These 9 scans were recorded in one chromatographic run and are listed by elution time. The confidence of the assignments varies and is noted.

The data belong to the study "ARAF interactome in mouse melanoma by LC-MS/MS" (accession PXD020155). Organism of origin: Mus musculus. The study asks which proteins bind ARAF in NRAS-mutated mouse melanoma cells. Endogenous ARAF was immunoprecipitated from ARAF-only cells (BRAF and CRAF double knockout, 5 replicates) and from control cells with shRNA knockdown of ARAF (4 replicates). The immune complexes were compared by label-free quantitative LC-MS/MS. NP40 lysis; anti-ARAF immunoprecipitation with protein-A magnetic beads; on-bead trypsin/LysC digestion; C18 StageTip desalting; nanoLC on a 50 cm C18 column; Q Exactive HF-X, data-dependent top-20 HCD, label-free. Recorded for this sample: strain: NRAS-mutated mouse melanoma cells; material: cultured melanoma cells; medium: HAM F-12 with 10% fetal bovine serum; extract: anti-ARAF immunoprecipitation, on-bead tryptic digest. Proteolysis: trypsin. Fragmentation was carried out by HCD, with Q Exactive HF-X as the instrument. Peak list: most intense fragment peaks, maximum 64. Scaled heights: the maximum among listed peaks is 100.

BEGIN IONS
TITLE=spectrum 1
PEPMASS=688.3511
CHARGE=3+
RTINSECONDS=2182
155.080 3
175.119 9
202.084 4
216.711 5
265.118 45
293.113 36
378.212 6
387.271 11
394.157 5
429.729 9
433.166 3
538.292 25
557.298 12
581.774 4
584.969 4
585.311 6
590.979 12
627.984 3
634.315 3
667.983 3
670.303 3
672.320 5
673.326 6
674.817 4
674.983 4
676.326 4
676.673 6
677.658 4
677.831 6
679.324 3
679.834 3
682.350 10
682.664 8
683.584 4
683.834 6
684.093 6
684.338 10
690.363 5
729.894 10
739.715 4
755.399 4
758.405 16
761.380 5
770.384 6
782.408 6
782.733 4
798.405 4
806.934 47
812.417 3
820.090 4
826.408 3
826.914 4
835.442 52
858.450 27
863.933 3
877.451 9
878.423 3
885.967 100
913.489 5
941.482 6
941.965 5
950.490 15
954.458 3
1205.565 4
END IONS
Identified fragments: y1 175.119, y3 387.271, y6 690.363, y8 858.450, y8++ 429.729, y14++ 729.894, y15++ 758.405, y16++ 806.934, y17++ 835.442, y17+++ 557.298, y18++ 885.967, y18+++ 590.979, y19++ 950.490, b2 293.113, b3 394.157, y18-NH3++ 877.451, y19-H2O++ 941.482, a2 265.118, prec-H2O+++ 682.350, internal GP 155.080
What it could be:
#1 YETGPGGTSR(me)GKPAMGDVLR 60%
#2 YETGPGGTSRGK(me)PAMGDVLR 20%
The fragments leave the site open.
Organism: Mus musculus

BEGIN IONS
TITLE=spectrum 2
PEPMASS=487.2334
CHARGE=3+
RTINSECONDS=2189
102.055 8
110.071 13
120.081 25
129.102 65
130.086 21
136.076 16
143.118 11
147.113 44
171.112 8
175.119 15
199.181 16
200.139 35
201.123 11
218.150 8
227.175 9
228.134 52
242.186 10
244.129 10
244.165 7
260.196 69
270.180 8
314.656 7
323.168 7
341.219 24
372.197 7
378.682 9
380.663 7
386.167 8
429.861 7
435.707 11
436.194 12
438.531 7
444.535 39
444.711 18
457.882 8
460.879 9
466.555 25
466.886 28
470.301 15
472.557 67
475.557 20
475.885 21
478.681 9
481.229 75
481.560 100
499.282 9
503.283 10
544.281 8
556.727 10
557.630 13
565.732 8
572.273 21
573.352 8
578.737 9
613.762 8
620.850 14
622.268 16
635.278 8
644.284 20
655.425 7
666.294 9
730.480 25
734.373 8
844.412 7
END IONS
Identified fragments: y1 147.113, y2 260.196, y7++ 444.711, b3 372.197, b5 572.273, y1-H2O 129.102, y1-NH3 130.086, y2-H2O 242.186, y6-H2O++ 378.682, y7-H2O++ 435.707, y7-NH3++ 436.194, a5 544.281, prec-H2O+++ 481.229, prec-NH3+++ 481.560, imm. E 102.055, imm. F 120.081
What it could be:
#1 RTNAENEFVTIK + a calcium ion in place of two protons (+37.947 Da) (site open) 40%

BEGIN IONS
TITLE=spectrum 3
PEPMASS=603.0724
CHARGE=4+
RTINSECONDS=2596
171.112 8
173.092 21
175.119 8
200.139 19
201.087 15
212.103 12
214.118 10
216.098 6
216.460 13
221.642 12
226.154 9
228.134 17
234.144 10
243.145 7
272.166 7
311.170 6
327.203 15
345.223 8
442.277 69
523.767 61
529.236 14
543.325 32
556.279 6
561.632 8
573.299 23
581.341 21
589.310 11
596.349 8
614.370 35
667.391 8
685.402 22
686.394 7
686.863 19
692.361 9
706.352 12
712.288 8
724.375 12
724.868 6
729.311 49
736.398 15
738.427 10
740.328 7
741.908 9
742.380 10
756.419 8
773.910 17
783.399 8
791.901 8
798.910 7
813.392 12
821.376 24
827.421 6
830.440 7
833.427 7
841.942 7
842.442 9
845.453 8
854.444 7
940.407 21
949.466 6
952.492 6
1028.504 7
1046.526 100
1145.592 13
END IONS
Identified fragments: y1 175.119, y3 345.223, y4 442.277, y4++ 221.642, y5 543.325, y5++ 272.166, y7 685.402, y16++ 738.427, b2 171.112, b16++ 791.901, b17++ 827.421, y6-H2O 596.349, y7-H2O 667.391, internal AAA 214.118, internal PAAA 311.170
What it could be:
#1 VANTSTQTMGPR(me2)PAAAAAAATPAVR 35%

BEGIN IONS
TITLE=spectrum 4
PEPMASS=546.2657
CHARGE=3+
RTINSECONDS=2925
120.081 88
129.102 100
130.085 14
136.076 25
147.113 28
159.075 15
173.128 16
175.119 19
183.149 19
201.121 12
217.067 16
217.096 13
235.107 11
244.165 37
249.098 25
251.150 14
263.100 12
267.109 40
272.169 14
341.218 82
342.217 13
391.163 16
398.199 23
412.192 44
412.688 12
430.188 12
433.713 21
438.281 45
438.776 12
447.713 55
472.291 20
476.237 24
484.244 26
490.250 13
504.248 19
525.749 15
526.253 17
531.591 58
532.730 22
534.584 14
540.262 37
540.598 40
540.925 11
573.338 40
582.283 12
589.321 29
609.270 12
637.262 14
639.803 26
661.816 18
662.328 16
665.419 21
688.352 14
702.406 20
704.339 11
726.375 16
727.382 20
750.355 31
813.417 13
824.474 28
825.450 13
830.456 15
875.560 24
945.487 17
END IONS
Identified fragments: y1 175.119, y2 272.169, y4 472.291, y5 573.338, y12++ 661.816, y13+++ 484.244, b4 430.188, b10++ 532.730, b5-NH3 526.253, a2 159.075, prec-H2O+++ 540.262, prec-NH3+++ 540.598
What it could be:
#1 GEKDIPGLTDTTVPR with a calcium ion in place of two protons (+37.947 Da) (unlocalised) 35%

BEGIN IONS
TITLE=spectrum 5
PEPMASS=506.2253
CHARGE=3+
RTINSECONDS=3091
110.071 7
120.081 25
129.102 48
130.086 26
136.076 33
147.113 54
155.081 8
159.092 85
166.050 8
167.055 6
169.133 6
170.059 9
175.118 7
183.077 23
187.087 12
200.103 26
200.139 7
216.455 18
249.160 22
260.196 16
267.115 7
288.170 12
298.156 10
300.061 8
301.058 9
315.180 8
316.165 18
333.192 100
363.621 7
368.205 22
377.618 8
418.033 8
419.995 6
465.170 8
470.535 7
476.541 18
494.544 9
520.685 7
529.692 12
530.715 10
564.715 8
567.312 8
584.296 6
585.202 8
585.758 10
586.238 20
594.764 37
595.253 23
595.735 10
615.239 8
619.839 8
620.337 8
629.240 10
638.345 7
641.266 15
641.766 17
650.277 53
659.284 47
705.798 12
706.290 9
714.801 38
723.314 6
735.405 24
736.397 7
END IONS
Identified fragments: y1 147.113, y2 260.196, y11++ 594.764, y12++ 659.284, y13++ 723.314, b2 200.103, y1-H2O 129.102, y1-NH3 130.086, y11-H2O++ 585.758, y12-H2O++ 650.277, y13-NH3++ 714.801, b2-NH3 183.077, imm. F 120.081
What it could be:
#1 AQEGGGSEVFQELK plus a calcium ion in place of two protons (+37.947 Da), site not determined 40%

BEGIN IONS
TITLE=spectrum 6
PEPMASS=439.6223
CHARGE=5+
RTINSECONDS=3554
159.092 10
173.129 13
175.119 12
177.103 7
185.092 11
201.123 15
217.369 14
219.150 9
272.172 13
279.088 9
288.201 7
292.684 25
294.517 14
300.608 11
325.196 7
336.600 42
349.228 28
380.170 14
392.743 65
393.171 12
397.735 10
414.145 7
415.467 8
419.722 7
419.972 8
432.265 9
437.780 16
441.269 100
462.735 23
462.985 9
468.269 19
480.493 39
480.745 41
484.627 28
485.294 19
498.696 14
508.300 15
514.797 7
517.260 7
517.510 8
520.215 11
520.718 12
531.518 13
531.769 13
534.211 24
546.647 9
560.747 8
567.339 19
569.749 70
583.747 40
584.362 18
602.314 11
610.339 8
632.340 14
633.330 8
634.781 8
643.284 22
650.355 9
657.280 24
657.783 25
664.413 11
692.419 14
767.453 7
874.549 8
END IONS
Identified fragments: y1 175.119, y2 272.172, y4 485.294, y5 584.362, y5++ 292.684, y6++ 349.228, y7++ 392.743, y8++ 441.269, y8+++ 294.517, y9++ 514.797, y13+++ 484.627, y14+++ 508.300, y15+++ 546.647, b10++ 498.696, b11++ 534.211, b12++ 583.747, b13++ 657.280, y4-NH3 468.269, y5-NH3 567.339, y7-NH3 767.453, y8-H2O++ 432.265, internal SI-CO 173.129, internal PS 185.092, internal SI 201.123, internal APR 325.196, b13++ 13C 657.783
What it could be:
#1 AGFAGDDAPRAVFPSIVGRPR, carrying a calcium ion in place of two protons (+37.947 Da) at an undetermined site 90%

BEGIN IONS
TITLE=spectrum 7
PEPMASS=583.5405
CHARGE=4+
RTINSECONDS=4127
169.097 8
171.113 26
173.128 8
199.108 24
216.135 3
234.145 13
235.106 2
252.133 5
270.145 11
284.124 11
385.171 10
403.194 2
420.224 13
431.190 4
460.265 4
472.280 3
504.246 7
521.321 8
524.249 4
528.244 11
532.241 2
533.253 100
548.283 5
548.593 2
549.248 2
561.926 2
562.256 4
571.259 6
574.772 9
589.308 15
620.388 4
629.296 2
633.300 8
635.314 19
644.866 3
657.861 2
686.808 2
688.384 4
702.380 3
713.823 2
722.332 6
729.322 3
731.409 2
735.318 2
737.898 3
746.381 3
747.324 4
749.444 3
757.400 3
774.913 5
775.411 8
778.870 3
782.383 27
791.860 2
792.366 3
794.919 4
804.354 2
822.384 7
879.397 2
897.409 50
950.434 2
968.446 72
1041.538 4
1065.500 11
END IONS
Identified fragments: y4 521.321, y5 620.388, y10++ 629.296, y11++ 686.808, y12++ 722.332, y13++ 778.870, y14++ 822.384, y14+++ 548.593, b4 460.265, b5 589.308, b6 688.384, b7 775.411, b14++ 791.860, y6-H2O 731.409, y12-NH3++ 713.823, b7-H2O 757.400, b16-NH3++ 897.409, b14++ 13C 792.366
What it could be:
#1 GRVFEVSLADLQNDEVAFRK plus a calcium ion in place of two protons (+37.947 Da), site not determined 90%

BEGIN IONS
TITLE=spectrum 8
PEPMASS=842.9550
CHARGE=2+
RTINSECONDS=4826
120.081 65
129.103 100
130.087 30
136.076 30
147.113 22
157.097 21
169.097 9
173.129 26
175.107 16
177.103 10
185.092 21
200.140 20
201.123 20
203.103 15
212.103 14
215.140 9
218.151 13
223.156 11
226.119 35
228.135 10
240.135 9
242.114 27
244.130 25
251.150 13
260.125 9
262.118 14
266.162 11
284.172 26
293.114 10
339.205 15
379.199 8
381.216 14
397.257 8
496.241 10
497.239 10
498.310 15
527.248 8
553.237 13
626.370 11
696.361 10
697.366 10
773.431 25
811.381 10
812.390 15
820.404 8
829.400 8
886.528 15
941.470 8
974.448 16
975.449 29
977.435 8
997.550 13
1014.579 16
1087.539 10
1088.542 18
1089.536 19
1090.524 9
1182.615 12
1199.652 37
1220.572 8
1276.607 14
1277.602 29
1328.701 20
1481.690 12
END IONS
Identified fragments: y1 147.113, y2 284.172, y3 397.257, y4 498.310, y5 626.370, y6 773.431, y7 886.528, y8 1014.579, y10 1199.652, y11 1328.701, b2 157.097, b3 244.130, y1-NH3 130.087, y2-H2O 266.162, y8-NH3 997.550, y10-NH3 1182.615, b3-H2O 226.119, b4-H2O 339.205, a2 129.103, internal SL-CO 173.129, internal SL 201.123, internal TI 215.140, internal IH-CO 223.156, internal IH 251.150, imm. F 120.081
What it could be:
#1 GVSLEGQQLFQTIHK 99%
Mods: none
Formula: C75H121N21O23
Bonds covered: 12 of 14
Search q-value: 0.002
Organism: Mus musculus

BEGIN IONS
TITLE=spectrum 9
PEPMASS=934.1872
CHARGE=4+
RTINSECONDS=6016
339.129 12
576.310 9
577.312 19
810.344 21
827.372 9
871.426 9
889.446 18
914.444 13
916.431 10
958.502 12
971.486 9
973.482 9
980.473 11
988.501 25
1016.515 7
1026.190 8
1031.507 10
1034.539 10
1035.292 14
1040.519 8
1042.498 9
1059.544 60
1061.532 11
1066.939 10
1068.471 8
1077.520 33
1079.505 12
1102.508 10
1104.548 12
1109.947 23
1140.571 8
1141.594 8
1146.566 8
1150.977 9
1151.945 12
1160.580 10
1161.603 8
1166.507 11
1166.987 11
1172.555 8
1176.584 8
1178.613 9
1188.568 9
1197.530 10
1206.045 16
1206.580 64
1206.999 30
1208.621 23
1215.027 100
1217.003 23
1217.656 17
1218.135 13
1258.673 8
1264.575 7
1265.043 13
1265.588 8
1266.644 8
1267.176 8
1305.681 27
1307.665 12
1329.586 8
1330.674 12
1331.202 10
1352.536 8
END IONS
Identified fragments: y4 577.312, y8 980.473, y9 1077.520, y10 1206.580, y19++ 1109.947, y20++ 1166.507, y21++ 1215.027, b5 576.310, b8 889.446, b9 988.501, b10 1059.544, b12 1305.681, b23++ 1264.575, y10-H2O 1188.568, y21-H2O++ 1206.045, y23-NH3++ 1329.586, b8-H2O 871.426, b9-NH3 971.486
What it could be:
#1 KIGYNPDTVAFVPISGWNGDNMLEPSANMPWFK, carrying a potassium ion in place of a proton (+37.956 Da) at an undetermined site 40%